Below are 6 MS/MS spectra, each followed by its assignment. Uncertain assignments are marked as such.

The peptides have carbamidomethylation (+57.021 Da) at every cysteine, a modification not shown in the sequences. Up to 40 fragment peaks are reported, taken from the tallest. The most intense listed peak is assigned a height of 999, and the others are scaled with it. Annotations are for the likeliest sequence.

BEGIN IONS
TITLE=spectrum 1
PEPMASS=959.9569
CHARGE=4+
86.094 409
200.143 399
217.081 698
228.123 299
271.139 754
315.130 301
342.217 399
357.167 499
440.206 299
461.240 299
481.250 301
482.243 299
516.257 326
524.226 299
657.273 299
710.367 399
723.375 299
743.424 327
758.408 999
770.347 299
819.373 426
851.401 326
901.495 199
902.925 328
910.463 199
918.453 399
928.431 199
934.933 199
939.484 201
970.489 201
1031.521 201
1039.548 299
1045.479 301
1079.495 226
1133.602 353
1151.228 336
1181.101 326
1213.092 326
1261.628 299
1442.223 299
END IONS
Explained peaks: y8+ (758.408); y9+ +C (918.453); y10+ +L (1031.521); y10++ (516.257); y12+ +ET (1261.628); y17++ (934.933); y23+++ (851.401); b3+ +VGN (271.139); y17-CH4SO++ (902.925); b5-NH3+ (481.250); b7-NH3+ (723.375); L/I immonium (86.094)
Peptide matches: {"VGNVQELSELSEQVLETLHDAM[+15.9949]HETLCPGVTDAAK": "low, 55%", "anything else": "low, 45%"}
Precursor neutral mass: 3835.798 Da

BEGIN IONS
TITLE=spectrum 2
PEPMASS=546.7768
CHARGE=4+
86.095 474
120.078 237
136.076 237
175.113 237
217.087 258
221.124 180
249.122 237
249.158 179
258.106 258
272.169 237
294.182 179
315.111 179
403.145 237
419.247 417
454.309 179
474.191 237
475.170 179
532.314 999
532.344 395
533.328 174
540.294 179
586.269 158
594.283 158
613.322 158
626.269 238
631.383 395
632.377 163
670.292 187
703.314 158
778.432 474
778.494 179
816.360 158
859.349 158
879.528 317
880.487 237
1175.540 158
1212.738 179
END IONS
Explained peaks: y2+ +PR (272.169); y3+ +F (419.247); y4+ +L (532.314); y5+ +V (631.383); b4+ (403.145); b5+ +A (474.191); b9+ (859.349); int DAA (258.106); L/I immonium (86.095); Y immonium (136.076)
Peptide matches: {"DTDAAVGDNIGYITFVLFPR": "high, 90%"}
Precursor error: -5.4 ppm
Explained intensity: 39%
Bonds covered: 7 of 19
Precursor neutral mass: 2183.078 Da

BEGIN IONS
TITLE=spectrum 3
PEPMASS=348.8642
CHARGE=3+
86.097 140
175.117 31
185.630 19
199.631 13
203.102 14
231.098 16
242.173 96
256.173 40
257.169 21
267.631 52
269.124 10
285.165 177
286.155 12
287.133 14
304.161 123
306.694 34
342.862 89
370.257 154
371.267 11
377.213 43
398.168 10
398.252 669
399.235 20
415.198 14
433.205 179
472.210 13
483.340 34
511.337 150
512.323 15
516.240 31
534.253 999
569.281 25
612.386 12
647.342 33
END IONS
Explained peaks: y1+ +R (175.117); y2+ +E (304.161); y3+ +E (433.205); y4+ +T (534.253); y4++ (267.631); y5+ +I (647.342); b2+ +RQ (285.165); b3+ +L (398.252); b3++ (199.631); b4+ +I (511.337); b4++ (256.173); b5+ +T (612.386); b5++ (306.694); y2-H2O+ (286.155); y2-NH3+ (287.133); y3-H2O+ (415.198); y4-H2O+ (516.240); a2+ (257.169); a3+ (370.257); a4+ (483.340); precursor-H2O+++ (342.862); int TE-CO (203.102); int TE (231.098); L/I immonium (86.097)
Peptide matches: {"RQLITEER": "very high, 99%"}
Precursor error: -1.5 ppm
Explained intensity: 92%
Bonds covered: 6 of 7
Precursor neutral mass: 1043.571 Da

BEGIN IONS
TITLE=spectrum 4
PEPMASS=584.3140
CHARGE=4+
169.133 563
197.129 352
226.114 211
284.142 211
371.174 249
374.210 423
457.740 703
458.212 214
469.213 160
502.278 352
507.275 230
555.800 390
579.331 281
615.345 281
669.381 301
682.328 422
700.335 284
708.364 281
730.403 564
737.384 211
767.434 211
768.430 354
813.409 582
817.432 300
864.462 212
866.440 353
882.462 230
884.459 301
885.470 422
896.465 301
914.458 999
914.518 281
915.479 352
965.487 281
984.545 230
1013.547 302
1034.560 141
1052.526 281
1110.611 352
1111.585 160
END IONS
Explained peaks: y3+ +AQR (374.210); y4+ +Q (502.278); y6+ +DL (730.403); y7+ +S (817.432); y8+ +P (914.458); y8++ (457.740); y9+ +V (1013.547); y9++ (507.275); y10+ +P (1110.611); y10++ (555.800); b6+ (700.335); b7+ +L (813.409); b8+ +A (884.459); y8-H2O+ (896.465); b6-H2O+ (682.328); b8-H2O+ (866.440); int PV-CO (169.133); int PV (197.129); int PW (284.142); int PWS (371.174)
Peptide matches: {"TDPWSLLAVLGAPVPSDLQAQR": "high, 90%"}
Precursor error: -4.7 ppm
Explained intensity: 62%
Bonds covered: 10 of 21
Precursor neutral mass: 2333.227 Da

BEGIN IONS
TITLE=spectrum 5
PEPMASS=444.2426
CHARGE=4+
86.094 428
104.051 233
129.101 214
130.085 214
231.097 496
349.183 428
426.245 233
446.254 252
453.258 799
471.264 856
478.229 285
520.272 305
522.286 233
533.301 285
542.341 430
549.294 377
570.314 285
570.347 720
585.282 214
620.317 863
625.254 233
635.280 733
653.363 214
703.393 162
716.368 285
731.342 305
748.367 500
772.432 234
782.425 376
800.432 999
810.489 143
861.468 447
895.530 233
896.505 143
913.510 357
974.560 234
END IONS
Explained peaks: y4+ (478.229); y6+ +AA (620.317); y7+ +Q (748.367); b5+ (471.264); b6+ +V (570.347); b8+ +TE (800.432); b9+ +L (913.510); y1-H2O+ (129.101); y1-NH3+ (130.085); y7-NH3+ (731.342); b5-H2O+ (453.258); b7-H2O+ (653.363); b8-H2O+ (782.425); a6+ (542.341); a8+ (772.432); int TE (231.097); L/I immonium (86.094); M immonium (104.051)
Peptide matches: {"RVAGSVTELIQAAEAMK": "high, 90%"}
Precursor error: -2.3 ppm
Explained intensity: 62%
Bonds covered: 7 of 16
Precursor neutral mass: 1772.941 Da

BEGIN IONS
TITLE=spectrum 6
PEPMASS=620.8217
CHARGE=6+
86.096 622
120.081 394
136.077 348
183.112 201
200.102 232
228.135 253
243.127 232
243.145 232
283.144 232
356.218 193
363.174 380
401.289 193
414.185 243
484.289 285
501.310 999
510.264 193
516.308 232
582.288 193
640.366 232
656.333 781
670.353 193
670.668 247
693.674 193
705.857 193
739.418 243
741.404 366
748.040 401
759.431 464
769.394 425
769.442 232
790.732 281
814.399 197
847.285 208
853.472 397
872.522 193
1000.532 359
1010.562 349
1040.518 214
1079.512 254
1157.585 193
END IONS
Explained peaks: y4+ (501.310); y6+ +TH (739.418); y7+ +N (853.472); y8+ +F (1000.532); y17+++ (693.674); y18+++ +Y (748.040); y19+++ +Q (790.732); y20+++ +A (814.399); b3+ +LEI (356.218); b6+ +GQD (656.333); b7+ +L (769.394); b9+ +IQ (1010.562); y4-NH3+ (484.289); int AQ (200.102); int QV (228.135); L/I immonium (86.096); F immonium (120.081); Y immonium (136.077)
Peptide matches: {"LEIGQDLIQVAVAQYADTVRPEFYFNTHPTKR": "high, 90%"}
Precursor error: -6.5 ppm
Explained intensity: 57%
Bonds covered: 12 of 31
Precursor neutral mass: 3718.887 Da

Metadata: Organism(s): Homo sapiens. The enzyme used for digestion was trypsin. Spectrometer: TripleTOF 5600.